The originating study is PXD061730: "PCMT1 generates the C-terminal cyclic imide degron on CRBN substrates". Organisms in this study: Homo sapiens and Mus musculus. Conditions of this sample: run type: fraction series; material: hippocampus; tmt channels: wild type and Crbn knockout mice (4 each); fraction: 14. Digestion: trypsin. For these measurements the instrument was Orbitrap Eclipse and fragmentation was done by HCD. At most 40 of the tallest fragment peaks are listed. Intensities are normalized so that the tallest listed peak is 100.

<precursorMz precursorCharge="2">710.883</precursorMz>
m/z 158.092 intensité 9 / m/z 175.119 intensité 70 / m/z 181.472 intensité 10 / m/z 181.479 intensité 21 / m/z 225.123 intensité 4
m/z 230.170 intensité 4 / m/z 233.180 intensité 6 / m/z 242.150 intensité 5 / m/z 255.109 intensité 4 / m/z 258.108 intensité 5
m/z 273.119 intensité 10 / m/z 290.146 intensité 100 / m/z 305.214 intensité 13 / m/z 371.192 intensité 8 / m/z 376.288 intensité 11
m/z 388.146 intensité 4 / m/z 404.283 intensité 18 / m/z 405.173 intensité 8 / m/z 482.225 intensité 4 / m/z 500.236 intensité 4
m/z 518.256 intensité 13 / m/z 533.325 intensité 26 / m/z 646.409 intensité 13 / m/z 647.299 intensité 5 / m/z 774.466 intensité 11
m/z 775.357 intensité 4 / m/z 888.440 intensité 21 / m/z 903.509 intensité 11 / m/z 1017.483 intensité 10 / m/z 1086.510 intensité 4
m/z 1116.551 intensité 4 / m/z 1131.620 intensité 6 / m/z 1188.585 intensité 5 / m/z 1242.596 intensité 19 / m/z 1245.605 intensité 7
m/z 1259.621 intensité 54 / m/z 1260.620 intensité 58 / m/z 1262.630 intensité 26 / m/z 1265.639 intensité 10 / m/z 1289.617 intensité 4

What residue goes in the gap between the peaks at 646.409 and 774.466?
The separation is 128.057, consistent with glutamine (Q) at residue mass 128.059.

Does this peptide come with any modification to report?
Yes. What should be reported: a TMTpro tag on the N-terminus and deamidation on N7.

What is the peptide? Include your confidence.
(tmtpro)-VELQELN(deam)DR
Chance of being right: 0.99

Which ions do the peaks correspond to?
175.119 [y1], 290.146 [y2], 405.173 [y3], 518.256 [y4], 647.299 [y5], 775.357 [y6], 888.440 [y7], 1017.483 [y8], 404.283 [b1], 533.325 [b2], 646.409 [b3], 774.466 [b4], 903.509 [b5], 1131.620 [b7], 158.092 [y1-NH3], 273.119 [y2-NH3], 388.146 [y3-NH3], 500.236 [y8-H2O^2+], 376.288 [a1], 242.150 [int(LQ)], 258.108 [int(QE)], 371.192 [int(ELQ)], 305.214 [whole tag]

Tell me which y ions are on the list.
y1, y2, y3, y4, y5, y6, y7 and y8.

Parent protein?
Vimentin (VIM, P08670, Homo sapiens), residues 105 to 113; number of other genes with the same peptide: 3.